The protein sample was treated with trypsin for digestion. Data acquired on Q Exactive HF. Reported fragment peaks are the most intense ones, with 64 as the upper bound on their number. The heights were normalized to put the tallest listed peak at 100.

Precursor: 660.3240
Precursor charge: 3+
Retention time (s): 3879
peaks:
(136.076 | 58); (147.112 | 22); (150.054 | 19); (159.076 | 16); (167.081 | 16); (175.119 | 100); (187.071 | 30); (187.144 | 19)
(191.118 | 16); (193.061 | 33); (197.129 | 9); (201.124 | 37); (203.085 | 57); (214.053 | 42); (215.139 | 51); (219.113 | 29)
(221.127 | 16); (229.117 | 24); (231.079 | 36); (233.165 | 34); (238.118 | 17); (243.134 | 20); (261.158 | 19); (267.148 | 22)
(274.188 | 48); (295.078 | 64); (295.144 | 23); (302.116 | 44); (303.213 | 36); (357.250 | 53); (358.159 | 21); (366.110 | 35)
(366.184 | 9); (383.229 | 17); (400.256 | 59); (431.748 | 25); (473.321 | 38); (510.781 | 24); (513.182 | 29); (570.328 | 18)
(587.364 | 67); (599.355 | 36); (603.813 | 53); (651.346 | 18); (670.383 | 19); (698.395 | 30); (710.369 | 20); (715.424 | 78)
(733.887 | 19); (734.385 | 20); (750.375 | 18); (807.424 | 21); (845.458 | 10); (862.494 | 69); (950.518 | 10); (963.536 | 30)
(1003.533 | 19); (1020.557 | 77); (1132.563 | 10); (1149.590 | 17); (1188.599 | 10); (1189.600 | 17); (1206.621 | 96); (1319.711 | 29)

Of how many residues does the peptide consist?
It contains 17 residues.

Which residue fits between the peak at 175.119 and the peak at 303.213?
Measured gap 128.094 versus residue mass 128.095: a match to lysine (K).

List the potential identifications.
M[Oxidation]M[Oxidation]AFFLGEGTFQNGLKR (confidence 99%)

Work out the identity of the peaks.
175.119	y(1)
303.213	y(2)
473.321	y(4)
587.364	y(5)
715.424	y(6)
862.494	y(7)
431.748	y(7)(2+)
963.536	y(8)
1020.557	y(9)
510.781	y(9)(2+)
1149.590	y(10)
1206.621	y(11)
603.813	y(11)(2+)
1319.711	y(12)
733.887	y(13)(2+)
807.424	y(14)(2+)
295.078	b(2)
366.110	b(3)
513.182	b(4)
570.328	y(5)-NH3
698.395	y(6)-NH3
845.458	y(7)-NH3
1003.533	y(9)-NH3
1132.563	y(10)-NH3
1188.599	y(11)-H2O
1189.600	y(11)-NH3
651.346	y(12)-H2O(2+)
231.079	b(2)-CH4SO
302.116	b(3)-CH4SO
159.076	GT internal
187.071	GE internal
191.118	AF-CO internal
219.113	AF internal
233.165	FL-CO internal
261.158	FL internal
267.148	FF-CO internal
295.144	FF internal
366.184	AFF internal
734.385	y(13)(2+) iso1

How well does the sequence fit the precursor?
The theoretical m/z is 660.3220, which gives an error of +3.1 ppm.

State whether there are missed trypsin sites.
It contains 1, located after K16.

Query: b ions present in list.
b2, b3 and b4.